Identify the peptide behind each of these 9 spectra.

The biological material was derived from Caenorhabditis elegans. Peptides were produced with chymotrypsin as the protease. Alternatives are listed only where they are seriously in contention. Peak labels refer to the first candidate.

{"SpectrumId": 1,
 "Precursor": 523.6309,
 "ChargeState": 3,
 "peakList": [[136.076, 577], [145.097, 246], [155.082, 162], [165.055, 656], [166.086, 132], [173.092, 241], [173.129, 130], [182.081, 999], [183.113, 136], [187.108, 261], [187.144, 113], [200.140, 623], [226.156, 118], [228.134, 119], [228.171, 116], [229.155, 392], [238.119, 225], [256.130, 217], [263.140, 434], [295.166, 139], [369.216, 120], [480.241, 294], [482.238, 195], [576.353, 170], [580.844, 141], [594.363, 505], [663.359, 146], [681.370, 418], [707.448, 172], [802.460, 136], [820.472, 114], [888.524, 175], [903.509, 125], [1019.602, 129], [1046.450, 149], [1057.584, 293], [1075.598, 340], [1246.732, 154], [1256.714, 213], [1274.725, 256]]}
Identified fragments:
mz,ion
182.08,y1 +Y
295.17,y2 +I
888.52,y8
200.14,b2 +AK
681.37,b7
1019.60,b10 +PKL
1274.73,b13 +PGT
183.11,b2-17
228.13,b5-18^2+
1256.71,b13-18
1246.73,a13
238.12,internal-PGT-18
256.13,internal-PGT
369.22,internal-LPGT
594.36,internal-PKLPGT
136.08,Y immonium
Top hit: AKTATAHPKLPGTIY, probability 90%
Theoretical neutral mass: 1567.8722 Da; Measured neutral mass: 1567.871 Da; Specificity: one end was not made by the enzyme

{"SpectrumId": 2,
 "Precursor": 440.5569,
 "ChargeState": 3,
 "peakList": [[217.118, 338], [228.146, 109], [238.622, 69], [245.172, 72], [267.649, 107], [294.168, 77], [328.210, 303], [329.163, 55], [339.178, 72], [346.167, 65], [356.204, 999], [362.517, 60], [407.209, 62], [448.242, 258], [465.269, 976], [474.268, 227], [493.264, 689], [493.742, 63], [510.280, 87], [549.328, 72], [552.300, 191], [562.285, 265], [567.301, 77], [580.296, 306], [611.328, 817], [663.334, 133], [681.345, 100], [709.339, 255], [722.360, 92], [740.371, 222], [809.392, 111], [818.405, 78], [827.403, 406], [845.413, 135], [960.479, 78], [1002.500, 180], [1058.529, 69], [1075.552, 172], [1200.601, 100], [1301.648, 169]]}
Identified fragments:
mz,ion
217.12,y2 +PT
474.27,y4 +RT
611.33,y5 +H
740.37,y6 +E
827.40,y7 +S
228.15,b2 +RA
356.20,b3 +Q
493.26,b4 +H
580.30,b5 +S
709.34,b6 +E
1002.50,b8 +HR
1200.60,b10 +TP
722.36,y6-18
809.39,y7-18
339.18,b3-17
238.62,b4-17^2+
562.29,b5-18
346.17,b6-18^2+
328.21,a3
465.27,a4
552.30,a5
681.35,a6
294.17,internal-HR
Top hit: RAQHSEHRTPT, probability 99%
Theoretical neutral mass: 1318.6490 Da; Measured neutral mass: 1318.649 Da; Specificity: one end was not made by the enzyme

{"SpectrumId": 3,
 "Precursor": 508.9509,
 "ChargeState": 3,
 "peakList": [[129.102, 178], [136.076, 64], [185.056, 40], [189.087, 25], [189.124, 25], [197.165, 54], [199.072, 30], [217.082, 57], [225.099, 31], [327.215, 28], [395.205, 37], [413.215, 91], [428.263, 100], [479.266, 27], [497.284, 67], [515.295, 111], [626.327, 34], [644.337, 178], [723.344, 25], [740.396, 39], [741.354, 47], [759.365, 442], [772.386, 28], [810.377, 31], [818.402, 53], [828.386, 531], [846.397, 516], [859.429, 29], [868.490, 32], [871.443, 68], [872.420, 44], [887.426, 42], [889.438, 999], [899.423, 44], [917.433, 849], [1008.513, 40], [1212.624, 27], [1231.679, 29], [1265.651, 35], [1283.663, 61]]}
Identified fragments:
mz,ion
189.12,y2 +GL
413.22,y4 +HS
740.40,y7 +DIV
868.49,y8 +K
1212.62,y12
1283.66,y13 +A
395.21,y4-18
1265.65,y13-18
1231.68,b12-18
Top hit: KIAGASEKDIVHSGL, probability 90%
Theoretical neutral mass: 1523.8308 Da; Measured neutral mass: 1523.831 Da; Specificity: one end was not made by the enzyme

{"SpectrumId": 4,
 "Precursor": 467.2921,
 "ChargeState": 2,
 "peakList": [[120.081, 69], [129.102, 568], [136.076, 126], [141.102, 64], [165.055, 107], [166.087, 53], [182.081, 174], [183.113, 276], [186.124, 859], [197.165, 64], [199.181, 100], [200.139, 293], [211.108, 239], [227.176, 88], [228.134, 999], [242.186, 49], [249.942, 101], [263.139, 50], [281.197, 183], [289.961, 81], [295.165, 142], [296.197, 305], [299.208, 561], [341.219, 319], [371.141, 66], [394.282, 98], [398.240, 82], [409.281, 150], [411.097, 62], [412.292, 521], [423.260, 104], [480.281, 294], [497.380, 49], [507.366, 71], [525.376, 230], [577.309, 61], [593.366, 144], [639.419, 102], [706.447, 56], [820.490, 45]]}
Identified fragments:
mz,ion
182.08,y1 +Y
295.17,y2 +I
423.26,y3 +K
480.28,y4 +G
593.37,y5 +L
706.45,y6 +L
820.49,y7 +N
228.13,b2 +IN
341.22,b3 +L
639.42,b6 +LGK
211.11,b2-17
200.14,a2
299.21,internal-LGK
398.24,internal-NLLG
412.29,internal-LLGK
136.08,Y immonium
Top hit: INLLGKIY, probability 99%
Theoretical neutral mass: 932.5695 Da; Measured neutral mass: 932.570 Da; Specificity: one end was not made by the enzyme

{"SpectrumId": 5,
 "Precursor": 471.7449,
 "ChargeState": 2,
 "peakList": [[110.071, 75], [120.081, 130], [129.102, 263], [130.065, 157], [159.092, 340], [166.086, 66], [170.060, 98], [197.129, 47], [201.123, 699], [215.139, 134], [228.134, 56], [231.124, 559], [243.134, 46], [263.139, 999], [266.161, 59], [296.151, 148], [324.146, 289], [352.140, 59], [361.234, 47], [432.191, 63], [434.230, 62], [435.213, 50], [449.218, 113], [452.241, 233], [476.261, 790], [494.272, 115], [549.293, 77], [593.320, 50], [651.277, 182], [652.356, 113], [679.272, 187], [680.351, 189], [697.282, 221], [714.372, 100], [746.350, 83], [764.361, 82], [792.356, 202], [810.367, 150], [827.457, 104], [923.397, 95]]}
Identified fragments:
mz,ion
166.09,y1 +F
263.14,y2 +P
449.22,y3 +W
714.37,y5 +KH
827.46,y6 +I
494.27,b4
680.35,b5 +W
476.26,b4-18
201.12,a2
652.36,a5
266.16,internal-KH
296.15,internal-HW-28
324.15,internal-HW
452.24,internal-KHW
549.29,internal-KHWP
110.07,H immonium
120.08,F immonium
159.09,W immonium
Top hit: DIKHWPF, probability 99%
Theoretical neutral mass: 941.4759 Da; Measured neutral mass: 941.475 Da; Specificity: one end was not made by the enzyme

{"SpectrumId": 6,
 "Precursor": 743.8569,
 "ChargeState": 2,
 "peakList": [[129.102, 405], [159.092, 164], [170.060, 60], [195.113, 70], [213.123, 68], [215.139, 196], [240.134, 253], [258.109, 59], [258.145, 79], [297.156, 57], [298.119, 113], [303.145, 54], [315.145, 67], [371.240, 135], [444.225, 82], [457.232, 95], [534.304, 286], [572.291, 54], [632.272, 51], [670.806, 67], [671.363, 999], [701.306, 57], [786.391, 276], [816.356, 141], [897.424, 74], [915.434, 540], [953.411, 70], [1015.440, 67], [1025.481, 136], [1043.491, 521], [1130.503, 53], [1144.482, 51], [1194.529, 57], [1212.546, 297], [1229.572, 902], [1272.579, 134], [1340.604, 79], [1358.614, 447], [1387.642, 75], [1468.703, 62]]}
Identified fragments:
mz,ion
215.14,y2 +PV
371.24,y3 +R
534.30,y4 +Y
671.36,y5 +H
786.39,y6 +D
915.43,y7 +E
1043.49,y8 +Q
1229.57,y9 +W
1358.61,y10 +E
258.15,b2 +KE
444.23,b3 +W
816.36,b6 +QED
953.41,b7 +H
1272.58,b9 +YR
897.42,y7-18
1025.48,y8-18
1212.55,y9-17
1340.60,y10-18
670.81,y10-18^2+
240.13,b2-18
258.11,internal-QE
315.15,internal-WQ
457.23,internal-HYR
159.09,W immonium
Top hit: KEWQEDHYRPV, probability 99%
Theoretical neutral mass: 1485.7001 Da; Measured neutral mass: 1485.699 Da; Specificity: one end was not made by the enzyme

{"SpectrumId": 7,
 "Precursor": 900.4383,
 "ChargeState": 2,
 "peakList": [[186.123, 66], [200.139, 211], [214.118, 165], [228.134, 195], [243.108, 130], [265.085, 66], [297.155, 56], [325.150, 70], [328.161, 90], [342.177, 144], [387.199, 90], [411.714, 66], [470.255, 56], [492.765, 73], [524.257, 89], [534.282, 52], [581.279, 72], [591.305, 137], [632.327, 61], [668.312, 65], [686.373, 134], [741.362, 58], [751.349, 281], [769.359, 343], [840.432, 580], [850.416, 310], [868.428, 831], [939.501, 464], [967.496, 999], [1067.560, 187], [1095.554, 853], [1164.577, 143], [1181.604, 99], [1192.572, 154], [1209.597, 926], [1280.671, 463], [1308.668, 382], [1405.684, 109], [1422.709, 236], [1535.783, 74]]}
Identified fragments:
mz,ion
265.09,y2 +DM
387.20,b3 +RTE
524.26,b4 +H
581.28,b5 +G
668.31,b6 +S
769.36,b7 +T
868.43,b8 +V
967.50,b9 +V
1095.55,b10 +Q
1209.60,b11 +N
1308.67,b12 +V
1422.71,b13 +N
1535.78,b14 +I
751.35,b7-18
850.42,b8-18
1192.57,b11-17
1405.68,b13-17
741.36,a7
840.43,a8
939.50,a9
1067.56,a10
1181.60,a11
1280.67,a12
186.12,internal-NV-28
200.14,internal-VQ-28
214.12,internal-NV
228.13,internal-VQ
243.11,internal-QN
328.16,internal-NVN
342.18,internal-VQN
Top hit: RTEHGSTVVQNVNIDM, probability 99%
Theoretical neutral mass: 1798.8632 Da; Measured neutral mass: 1798.862 Da; Specificity: one end was not made by the enzyme

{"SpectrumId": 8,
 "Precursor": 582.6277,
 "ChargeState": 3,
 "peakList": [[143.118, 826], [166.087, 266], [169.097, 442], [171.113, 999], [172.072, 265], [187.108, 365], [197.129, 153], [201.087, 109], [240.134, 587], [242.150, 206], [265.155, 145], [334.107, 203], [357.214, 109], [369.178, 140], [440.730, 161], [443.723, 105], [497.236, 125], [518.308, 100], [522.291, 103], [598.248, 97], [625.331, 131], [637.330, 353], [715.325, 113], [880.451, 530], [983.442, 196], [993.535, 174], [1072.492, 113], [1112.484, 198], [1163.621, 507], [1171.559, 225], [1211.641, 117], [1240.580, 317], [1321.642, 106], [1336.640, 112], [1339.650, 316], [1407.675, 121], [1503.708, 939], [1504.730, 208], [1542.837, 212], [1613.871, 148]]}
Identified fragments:
mz,ion
166.09,y1 +F
265.16,y2 +V
197.13,y3^2+ +K
522.29,y4 +E
1336.64,y11
1407.68,y12 +A
1504.73,y13 +P
171.11,b2 +GL
242.15,b3 +A
143.12,a2
240.13,internal-APA
357.21,internal-EKV
369.18,internal-PAAE
497.24,internal-PAAEQ
625.33,internal-PAAEQK
Top hit: GLAPAAEQKNEDEKVF, probability 99%
Theoretical neutral mass: 1744.8632 Da; Measured neutral mass: 1744.861 Da; Specificity: one end was not made by the enzyme

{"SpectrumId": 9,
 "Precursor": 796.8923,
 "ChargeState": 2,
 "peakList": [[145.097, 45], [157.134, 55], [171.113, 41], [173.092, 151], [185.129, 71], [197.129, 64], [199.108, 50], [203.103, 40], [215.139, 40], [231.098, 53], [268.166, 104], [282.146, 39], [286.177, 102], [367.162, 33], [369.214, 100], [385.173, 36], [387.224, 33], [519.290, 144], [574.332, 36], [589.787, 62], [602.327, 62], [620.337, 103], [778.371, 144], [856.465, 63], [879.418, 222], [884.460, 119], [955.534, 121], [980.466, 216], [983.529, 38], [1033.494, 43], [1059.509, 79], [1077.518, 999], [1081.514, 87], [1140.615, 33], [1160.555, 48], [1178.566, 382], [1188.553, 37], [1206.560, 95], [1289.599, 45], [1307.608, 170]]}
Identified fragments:
mz,ion
620.34,y6
879.42,y9 +GSD
980.47,y10 +T
1081.51,y11 +T
1178.57,y12 +P
589.79,y12^2+
1307.61,y13 +E
185.13,b2 +AL
286.18,b3 +T
602.33,y6-18
1160.56,y12-18
1289.60,y13-18
268.17,b3-18
157.13,a2
Top hit: ALTEPTTGSDASSVRT, probability 90%
Theoretical neutral mass: 1591.7689 Da; Measured neutral mass: 1591.770 Da; Specificity: one end was not made by the enzyme